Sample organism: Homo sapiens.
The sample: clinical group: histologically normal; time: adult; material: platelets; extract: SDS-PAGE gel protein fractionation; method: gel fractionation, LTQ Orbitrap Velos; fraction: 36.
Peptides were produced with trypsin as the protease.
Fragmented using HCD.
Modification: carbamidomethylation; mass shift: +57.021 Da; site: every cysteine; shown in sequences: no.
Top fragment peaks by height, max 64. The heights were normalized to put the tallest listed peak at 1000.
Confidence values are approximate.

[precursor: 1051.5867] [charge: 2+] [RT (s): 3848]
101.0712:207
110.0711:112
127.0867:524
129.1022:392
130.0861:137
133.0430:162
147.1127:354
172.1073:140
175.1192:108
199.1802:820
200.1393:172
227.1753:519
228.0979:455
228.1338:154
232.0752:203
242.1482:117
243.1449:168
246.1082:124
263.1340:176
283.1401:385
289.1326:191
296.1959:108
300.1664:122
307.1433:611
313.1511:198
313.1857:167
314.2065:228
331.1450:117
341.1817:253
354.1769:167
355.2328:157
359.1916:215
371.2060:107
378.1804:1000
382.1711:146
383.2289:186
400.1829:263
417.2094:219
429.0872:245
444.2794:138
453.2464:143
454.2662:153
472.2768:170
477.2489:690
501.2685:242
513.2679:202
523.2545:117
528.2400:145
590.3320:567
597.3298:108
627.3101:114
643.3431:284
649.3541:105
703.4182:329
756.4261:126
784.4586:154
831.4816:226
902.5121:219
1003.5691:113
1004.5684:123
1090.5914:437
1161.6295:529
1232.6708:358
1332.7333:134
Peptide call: LISSAK[Carbamyl]QVAASTAQLLVACK (prob. 99%)
Mods: carbamylation on K6 | Chemical formula: C90H160N26O29S | Calculated monoisotopic mass: 2101.1565 Da | Matched intensity: 71% | Cleavages seen: 15 of 19 | Residues whose order the peaks leave open: S4-A5, K6-V8
What each peak is: 101.0712 (immonium Q); 129.1022 (y1-H2O); 130.0861 (y1-NH3); 133.0430 (immonium C(cam)); 147.1127 (y1); 199.1802 (a2); 200.1393 (QV-CO internal); 227.1753 (b2); 228.0979 (SSA-H2O internal); 228.1338 (QV internal); 232.0752 (AC internal); 242.1482 (QL internal); 243.1449 (AK[Carbamyl] internal); 246.1082 (SSA internal); 289.1326 (y2-H2O); 296.1959 (b3-H2O); 300.1664 (K[Carbamyl]Q internal); 307.1433 (y2); 313.1857 (AQL internal); 314.2065 (b3); 331.1450 (VAC internal); 355.2328 (QLL internal); 359.1916 (ISSA internal); 371.2060 (AK[Carbamyl]Q internal); 378.1804 (y3); 383.2289 (b4-H2O); 417.2094 (SSAK[Carbamyl] internal); 444.2794 (a5); 454.2662 (b5-H2O); 472.2768 (b5); 477.2489 (y4); 590.3320 (y5); 703.4182 (y6); 831.4816 (y7); 902.5121 (y8); 1003.5691 (y9); 1004.5684 (y9 isotope); 1090.5914 (y10); 1161.6295 (y11); 1232.6708 (y12)